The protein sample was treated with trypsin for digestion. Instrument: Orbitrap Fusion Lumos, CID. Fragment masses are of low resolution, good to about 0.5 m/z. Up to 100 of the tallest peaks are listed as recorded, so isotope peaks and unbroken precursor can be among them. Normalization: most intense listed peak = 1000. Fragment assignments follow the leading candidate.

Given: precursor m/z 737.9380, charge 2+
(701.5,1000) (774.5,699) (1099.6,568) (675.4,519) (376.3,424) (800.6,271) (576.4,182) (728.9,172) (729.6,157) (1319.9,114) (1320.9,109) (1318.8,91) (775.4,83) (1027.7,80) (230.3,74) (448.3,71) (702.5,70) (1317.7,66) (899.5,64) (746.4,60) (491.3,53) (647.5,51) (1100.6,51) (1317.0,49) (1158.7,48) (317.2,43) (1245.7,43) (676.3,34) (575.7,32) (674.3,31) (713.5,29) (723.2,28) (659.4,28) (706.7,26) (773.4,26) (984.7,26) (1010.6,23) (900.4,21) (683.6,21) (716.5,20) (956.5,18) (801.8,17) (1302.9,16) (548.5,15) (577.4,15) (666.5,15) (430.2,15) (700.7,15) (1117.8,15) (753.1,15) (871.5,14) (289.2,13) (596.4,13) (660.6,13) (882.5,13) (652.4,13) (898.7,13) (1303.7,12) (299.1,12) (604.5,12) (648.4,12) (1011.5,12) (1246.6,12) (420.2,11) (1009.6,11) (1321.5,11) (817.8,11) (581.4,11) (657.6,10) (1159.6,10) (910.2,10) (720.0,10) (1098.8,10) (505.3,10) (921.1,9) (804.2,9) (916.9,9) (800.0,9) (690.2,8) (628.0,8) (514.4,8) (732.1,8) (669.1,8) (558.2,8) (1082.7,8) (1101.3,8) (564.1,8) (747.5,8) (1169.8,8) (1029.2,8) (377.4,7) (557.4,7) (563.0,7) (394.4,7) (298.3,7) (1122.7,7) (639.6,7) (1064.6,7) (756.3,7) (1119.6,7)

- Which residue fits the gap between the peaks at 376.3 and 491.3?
  The gap comes to 115.0. The residue that fits is aspartate (D), residue mass 115.0.

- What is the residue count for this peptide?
  Length: 9 residues.

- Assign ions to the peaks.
  317.2 [b1], 376.3 [y1], 377.4 [y1 iso1], 448.3 [b2], 491.3 [y2], 576.4 [b3], 577.4 [b3 iso1], 647.5 [a4], 675.4 [b4], 676.3 [b4 iso1], 701.5 [y4], 702.5 [y4 iso1], 728.9 [prec-H2O++], 774.5 [b5], 775.4 [b5 iso1], 800.6 [y5], 899.5 [y6], 900.4 [y6 iso1], 984.7 [b7], 1010.6 [y7-NH3], 1011.5 [y7-NH3 iso1], 1027.7 [y7], 1099.6 [b8], 1100.6 [b8 iso1], 1158.7 [y8], 1159.6 [y8 iso1]

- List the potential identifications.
    [TMT6plex]-SMQVVPLDK[TMT6plex] 0.99

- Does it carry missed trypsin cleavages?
  None present.

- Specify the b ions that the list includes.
  b1, b2, b3, b4, b5, b7 and b8.

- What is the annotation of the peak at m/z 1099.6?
  The ion observed at m/z 1099.6 is b8. It represents the first 8 residues (SMQVVPLD), charge 1+.

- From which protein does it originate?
  Guanine nucleotide-binding protein-like 3 (GNL3, Q9BVP2), residues 291 to 299.